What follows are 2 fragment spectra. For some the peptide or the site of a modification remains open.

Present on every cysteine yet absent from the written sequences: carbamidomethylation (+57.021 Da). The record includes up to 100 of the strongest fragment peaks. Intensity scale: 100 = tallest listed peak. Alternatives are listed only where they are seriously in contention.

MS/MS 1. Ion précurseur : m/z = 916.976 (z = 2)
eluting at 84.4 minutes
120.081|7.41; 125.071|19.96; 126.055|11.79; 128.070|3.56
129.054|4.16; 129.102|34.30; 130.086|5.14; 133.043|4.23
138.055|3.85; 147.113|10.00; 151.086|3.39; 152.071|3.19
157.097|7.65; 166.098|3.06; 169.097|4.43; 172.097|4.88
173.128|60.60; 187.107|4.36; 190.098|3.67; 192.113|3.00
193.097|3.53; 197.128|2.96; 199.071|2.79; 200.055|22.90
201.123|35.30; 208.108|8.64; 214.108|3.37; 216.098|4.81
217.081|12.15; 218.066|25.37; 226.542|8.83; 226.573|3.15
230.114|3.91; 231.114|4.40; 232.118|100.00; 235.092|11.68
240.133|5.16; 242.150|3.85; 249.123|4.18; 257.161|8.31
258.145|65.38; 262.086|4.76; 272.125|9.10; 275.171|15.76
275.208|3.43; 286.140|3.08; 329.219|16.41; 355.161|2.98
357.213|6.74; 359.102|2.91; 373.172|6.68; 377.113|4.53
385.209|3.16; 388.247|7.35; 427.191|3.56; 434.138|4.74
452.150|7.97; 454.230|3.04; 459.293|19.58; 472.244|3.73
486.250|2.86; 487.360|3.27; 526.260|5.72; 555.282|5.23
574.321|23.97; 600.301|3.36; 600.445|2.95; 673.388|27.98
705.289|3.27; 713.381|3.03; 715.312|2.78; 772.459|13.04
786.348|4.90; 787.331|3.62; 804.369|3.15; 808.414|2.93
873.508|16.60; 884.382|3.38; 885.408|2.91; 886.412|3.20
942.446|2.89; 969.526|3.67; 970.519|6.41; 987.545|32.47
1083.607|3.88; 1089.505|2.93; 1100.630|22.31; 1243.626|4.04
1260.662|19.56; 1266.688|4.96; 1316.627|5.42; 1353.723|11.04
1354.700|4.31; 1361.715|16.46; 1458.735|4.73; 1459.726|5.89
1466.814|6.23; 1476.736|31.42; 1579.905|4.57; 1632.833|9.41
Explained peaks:
- y1, 147.113
- y2, 275.171
- y4, 459.293
- y5, 574.321
- y6, 673.388
- y7, 772.459
- y8, 873.508
- y9, 987.545
- y10, 1100.630
- y11, 1260.662
- y12, 1361.715
- y13, 1476.736
- y15, 1632.833
- b2, 201.123
- b3, 258.145
- b4, 357.213
- b5, 472.244
- y1-18, 129.102
- y1-17, 130.086
- y2-18, 257.161
- y9-17, 970.519
- y10-17, 1083.607
- y11-17, 1243.626
- y13-18, 1458.735
- b3-18, 240.133
- b5-18, 454.230
- b6-18, 555.282
- b7-18, 715.312
- a2, 173.128
- a4, 329.219
- GV internal, 157.097
- DT-18 internal, 199.071
- NT internal, 216.098
- DT internal, 217.081
- IQ internal, 242.150
- TC internal, 262.086
- GVD internal, 272.125
- VDA internal, 286.140
- DTC-18 internal, 359.102
- GVDT internal, 373.172
- DTC internal, 377.113
- IGVD internal, 385.209
- imm. C(cam), 133.043
- y13-18 M+1, 1459.726
Sequence: SIGVDTCLNTVVDAIQK [almost certain, 99%]
Mods: only the fixed ones | Share of listed intensity explained: 60% | Species: Fervidobacterium pennivorans | Termini: one end was not made by the enzyme

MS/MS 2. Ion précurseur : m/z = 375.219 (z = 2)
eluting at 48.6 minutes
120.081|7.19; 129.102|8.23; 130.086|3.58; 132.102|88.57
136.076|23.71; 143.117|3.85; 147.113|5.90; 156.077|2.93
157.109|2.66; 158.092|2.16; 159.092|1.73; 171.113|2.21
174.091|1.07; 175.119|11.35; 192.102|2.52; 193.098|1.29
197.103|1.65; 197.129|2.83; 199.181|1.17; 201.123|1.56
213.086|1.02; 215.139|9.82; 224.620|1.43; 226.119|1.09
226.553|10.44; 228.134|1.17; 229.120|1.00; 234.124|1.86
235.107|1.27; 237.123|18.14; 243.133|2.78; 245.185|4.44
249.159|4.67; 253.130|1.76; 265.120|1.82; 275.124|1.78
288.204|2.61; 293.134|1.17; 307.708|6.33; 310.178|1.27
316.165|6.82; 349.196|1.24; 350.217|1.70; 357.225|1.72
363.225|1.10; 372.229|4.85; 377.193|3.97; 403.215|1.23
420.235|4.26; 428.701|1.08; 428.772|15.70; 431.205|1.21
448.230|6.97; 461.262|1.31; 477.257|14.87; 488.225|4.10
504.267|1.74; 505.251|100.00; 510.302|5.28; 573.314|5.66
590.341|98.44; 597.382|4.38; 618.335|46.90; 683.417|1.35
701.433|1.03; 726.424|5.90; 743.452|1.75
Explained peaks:
- y1, 132.102
- y2, 245.185
- b3, 377.193
- b4, 448.230
- b4(2+), 224.620
- b5, 505.251
- b5(2+), 253.130
- b6, 618.335
- b2-17, 197.103
- b4-17, 431.205
- b5-17, 488.225
- a3, 349.196
- a4, 420.235
- a5, 477.257
- a6, 590.341
- GL-28 internal, 143.117
- GL internal, 171.113
- YA internal, 235.107
- imm. Y, 136.076
Sequence: RGYAGLL [more likely than not, 75%]

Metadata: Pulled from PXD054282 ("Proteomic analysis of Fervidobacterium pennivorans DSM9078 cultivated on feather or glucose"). The sample derives from Fervidobacterium pennivorans DSM 9078. The study asks which enzymes the thermophilic anaerobe Fervidobacterium pennivorans DSM 9078 uses to degrade chicken feather keratin. Cells were grown with feather or glucose as the sole carbon source, and both the cellular proteome and the exoproteome were analysed by label-free shotgun proteomics. Sample conditions: strain: DSM 9078; genome: CP003260. The sample was digested using trypsin. Note that the instrument was Orbitrap Exploris 480.